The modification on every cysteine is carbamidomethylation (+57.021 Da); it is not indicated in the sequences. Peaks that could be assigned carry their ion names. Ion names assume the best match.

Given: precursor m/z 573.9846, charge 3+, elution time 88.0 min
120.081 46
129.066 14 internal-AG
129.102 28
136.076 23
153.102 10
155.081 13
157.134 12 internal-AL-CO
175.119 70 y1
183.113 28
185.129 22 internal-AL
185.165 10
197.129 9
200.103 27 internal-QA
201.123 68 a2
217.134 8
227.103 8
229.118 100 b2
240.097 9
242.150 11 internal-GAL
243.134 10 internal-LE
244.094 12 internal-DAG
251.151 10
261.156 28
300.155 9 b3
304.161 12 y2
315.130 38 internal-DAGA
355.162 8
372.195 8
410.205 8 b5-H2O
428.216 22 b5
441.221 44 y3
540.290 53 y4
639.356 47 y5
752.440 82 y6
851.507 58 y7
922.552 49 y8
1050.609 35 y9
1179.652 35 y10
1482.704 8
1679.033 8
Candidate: LDAGALEQAVLVVHER (very high, 99%)
Modified residues: none
Precursor error: +0.3 ppm
From protein: DUF2478 domain-containing protein (Pden_0869, A1B0D6)
Measured neutral mass: 1718.932 Da

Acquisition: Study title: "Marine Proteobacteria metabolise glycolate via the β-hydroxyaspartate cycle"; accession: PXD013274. Sample species: Paracoccus denitrificans PD1222. The sample: strain: PD1222; material: cells; time: mid-exponential phase; extract: SDS lysate, tryptic peptides (SP3). The protease used was trypsin. Mass spectrometer used: Q Exactive.